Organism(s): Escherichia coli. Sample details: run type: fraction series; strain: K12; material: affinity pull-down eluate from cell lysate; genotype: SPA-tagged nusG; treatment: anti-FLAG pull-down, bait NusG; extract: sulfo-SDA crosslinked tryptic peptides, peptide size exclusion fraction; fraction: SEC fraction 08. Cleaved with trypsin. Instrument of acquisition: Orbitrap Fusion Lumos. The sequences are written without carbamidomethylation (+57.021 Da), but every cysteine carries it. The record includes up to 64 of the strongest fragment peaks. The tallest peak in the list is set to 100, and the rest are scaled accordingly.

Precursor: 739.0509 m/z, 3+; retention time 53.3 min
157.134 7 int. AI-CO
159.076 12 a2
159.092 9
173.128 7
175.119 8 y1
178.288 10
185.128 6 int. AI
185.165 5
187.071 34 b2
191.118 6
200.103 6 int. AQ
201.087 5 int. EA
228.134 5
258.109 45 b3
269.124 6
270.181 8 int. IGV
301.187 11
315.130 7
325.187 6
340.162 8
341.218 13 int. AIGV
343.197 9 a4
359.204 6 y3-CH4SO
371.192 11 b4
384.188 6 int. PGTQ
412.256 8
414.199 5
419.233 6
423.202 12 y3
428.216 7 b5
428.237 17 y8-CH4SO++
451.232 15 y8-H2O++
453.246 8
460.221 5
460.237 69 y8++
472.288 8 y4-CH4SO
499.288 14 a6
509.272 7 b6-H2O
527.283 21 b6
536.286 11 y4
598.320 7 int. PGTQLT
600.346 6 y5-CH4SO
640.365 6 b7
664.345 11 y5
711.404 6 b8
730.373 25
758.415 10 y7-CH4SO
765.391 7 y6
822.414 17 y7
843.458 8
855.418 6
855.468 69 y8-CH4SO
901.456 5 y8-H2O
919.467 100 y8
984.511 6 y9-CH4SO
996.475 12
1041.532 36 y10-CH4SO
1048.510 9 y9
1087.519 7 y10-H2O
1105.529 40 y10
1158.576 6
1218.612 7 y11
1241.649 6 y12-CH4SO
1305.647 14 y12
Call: GEAIGVIAAQSIGEPGTQLTM[Oxidation]R (firm, 99%)
Modifications: oxidation on M21; Mass error: -0.3 ppm; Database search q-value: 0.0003; From protein: DNA-directed RNA polymerase subunit beta' (rpoC, P0A8T8); Location: 912-933; Taxon: Escherichia coli